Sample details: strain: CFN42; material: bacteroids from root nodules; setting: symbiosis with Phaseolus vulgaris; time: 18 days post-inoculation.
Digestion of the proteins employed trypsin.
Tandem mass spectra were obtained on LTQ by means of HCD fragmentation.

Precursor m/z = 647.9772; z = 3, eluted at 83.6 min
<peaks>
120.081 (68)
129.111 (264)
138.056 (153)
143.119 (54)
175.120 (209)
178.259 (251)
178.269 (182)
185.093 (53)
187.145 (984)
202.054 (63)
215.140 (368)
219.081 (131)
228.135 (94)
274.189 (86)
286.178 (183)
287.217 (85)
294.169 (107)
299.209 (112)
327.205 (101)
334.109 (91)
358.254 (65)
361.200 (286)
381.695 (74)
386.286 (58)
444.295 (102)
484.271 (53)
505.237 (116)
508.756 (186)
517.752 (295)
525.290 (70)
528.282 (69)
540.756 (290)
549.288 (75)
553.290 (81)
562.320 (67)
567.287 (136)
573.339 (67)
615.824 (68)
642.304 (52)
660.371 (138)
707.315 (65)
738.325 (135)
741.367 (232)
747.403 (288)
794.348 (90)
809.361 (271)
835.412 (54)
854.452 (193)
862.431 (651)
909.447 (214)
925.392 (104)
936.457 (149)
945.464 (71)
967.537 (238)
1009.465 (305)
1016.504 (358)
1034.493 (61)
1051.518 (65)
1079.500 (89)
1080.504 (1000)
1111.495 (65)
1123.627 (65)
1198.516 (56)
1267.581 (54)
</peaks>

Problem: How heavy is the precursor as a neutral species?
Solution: Neutral mass: 1940.910 Da; formula: (m/z − 1.00728) × 3.

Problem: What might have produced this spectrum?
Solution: HRPHFSTGNVAFDDWR (99%)

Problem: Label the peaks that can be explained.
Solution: {"120.08": "imm F", "175.12": "y1", "294.17": "b2", "361.20": "y2", "381.70": "b6^2+", "517.75": "b9^2+", "528.28": "b4", "567.29": "b10^2+", "642.30": "parent-NH3^3+", "738.33": "y5", "809.36": "y6", "1034.49": "b9", "1079.50": "y9", "1267.58": "y11"}
Probably mixed in: TIAM[Oxidation]DSSEGLVR, charge 2, m/z 647.82; its peaks: b2 215.14, y2 274.19, b3 286.18, y4 444.30, y5 573.34, y6 660.37, y7 747.40, y8 862.43, y9 1009.47, y10 1080.50